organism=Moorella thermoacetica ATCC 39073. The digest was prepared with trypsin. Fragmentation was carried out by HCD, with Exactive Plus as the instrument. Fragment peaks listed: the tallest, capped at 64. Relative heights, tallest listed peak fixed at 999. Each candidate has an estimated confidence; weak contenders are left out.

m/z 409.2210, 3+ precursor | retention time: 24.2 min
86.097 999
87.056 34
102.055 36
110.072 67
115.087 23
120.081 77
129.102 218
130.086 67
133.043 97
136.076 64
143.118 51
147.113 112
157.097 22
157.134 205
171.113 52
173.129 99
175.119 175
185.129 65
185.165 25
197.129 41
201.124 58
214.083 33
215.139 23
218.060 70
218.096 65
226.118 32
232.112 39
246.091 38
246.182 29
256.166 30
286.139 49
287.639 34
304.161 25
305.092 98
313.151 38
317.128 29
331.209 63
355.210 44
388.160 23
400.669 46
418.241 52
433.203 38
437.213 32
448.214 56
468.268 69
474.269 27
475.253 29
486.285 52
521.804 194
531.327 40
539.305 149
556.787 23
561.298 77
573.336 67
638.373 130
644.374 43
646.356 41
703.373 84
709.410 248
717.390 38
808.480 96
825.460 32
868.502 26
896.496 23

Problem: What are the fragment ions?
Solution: 175.12 y1 +R, 331.21 y3 +GV, 468.27 y4 +H, 539.31 y5 +A, 638.37 y6 +V, 709.41 y7 +A, 355.21 y7^2+, 808.48 y8 +V, 556.79 y11^2+ +SGC(cam), 201.12 b2 +IS, 173.13 a2, 129.10 internal-GV-CO, 143.12 internal-VA-CO, 157.10 internal-GV, 171.11 internal-VA, 218.06 internal-GC(cam), 305.09 internal-SGC(cam), 317.13 internal-GC(cam)V, 86.10 L/I immonium, 110.07 H immonium, 133.04 C(cam) immonium

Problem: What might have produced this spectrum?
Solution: {"ISGC(cam)VAVAHGVR": 0.99}